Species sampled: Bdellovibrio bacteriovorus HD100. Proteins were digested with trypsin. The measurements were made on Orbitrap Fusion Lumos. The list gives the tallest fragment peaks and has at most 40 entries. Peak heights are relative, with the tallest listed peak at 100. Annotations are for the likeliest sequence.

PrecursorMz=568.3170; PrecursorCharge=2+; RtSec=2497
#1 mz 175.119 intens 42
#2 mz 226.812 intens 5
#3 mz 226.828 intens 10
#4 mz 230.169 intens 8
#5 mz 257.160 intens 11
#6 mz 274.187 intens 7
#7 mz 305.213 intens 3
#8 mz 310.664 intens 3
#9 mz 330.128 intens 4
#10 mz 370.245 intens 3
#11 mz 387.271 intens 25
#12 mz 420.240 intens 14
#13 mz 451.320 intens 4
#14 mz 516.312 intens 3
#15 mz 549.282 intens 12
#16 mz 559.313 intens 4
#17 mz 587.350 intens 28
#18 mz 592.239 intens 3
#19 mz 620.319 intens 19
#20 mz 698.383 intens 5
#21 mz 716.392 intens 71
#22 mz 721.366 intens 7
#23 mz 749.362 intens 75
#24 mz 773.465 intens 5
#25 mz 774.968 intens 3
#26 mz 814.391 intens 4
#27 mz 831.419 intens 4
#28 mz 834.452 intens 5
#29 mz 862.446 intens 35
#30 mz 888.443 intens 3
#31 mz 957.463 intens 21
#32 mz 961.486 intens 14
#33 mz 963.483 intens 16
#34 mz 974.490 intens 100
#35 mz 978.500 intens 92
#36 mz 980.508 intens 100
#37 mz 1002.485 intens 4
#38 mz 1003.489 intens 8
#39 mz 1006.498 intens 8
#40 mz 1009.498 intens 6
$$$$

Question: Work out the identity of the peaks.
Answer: y1 +R (175.119), y2 +V (274.187), y3 +I (387.271), y4 +E (516.312), y5 +A (587.350), y6 +E (716.392), b1 +[+304.2071]-D (420.240), b2 +E (549.282), b3 +A (620.319), b4 +E (749.362), b5 +I (862.446), y2-NH3 (257.160), y3-NH3 (370.245), y6-H2O (698.383), a4 (721.366), a5 (834.452), prec-H2O^2 (559.313), int. EAE (330.128), cleaved tag (305.213)

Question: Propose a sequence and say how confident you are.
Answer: [+304.2071]-DEAEIVR
Probability correct: 99%

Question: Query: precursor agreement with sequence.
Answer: The deviation from the calculated m/z of 568.3175 is -1.0 ppm.